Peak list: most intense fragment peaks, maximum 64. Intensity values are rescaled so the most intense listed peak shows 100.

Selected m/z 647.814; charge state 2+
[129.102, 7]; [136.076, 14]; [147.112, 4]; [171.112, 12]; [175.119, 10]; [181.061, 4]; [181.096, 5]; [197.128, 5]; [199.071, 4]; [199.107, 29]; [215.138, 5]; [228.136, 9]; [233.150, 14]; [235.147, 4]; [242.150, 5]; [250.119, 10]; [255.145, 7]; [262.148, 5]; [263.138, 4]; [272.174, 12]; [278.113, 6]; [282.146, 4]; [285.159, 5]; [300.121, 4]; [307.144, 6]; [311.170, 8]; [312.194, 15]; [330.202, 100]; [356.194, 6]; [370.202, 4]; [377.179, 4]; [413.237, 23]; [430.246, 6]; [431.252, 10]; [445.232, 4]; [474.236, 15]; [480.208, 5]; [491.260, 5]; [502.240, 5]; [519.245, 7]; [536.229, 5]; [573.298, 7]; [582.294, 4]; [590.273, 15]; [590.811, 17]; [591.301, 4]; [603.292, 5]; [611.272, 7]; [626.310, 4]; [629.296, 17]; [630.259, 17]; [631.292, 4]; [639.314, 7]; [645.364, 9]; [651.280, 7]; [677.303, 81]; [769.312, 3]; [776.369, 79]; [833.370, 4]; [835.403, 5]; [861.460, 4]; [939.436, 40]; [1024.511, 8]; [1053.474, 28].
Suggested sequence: AGLNYVSC[+57.0215]SAPR, probability 0.99
Chemical formula: C54H87N17O18S; Calculated monoisotopic mass: 1293.6136 Da; Explained intensity: 39%; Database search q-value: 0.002
Marked peaks: {"136.076": "immonium Y", "175.119": "y1", "242.150": "b3", "255.145": "y2-NH3", "272.174": "y2", "356.194": "b4", "430.246": "y4", "590.273": "y5", "603.292": "y11-H2O 2+", "677.303": "y6", "776.369": "y7", "939.436": "y8", "1053.474": "y9"}

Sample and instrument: Sample conditions: organism: Paraescarpia echinospica with endosymbiont; material: trophosome; setting: deep-sea cold seep. enzyme=trypsin. Acquired on LTQ Orbitrap.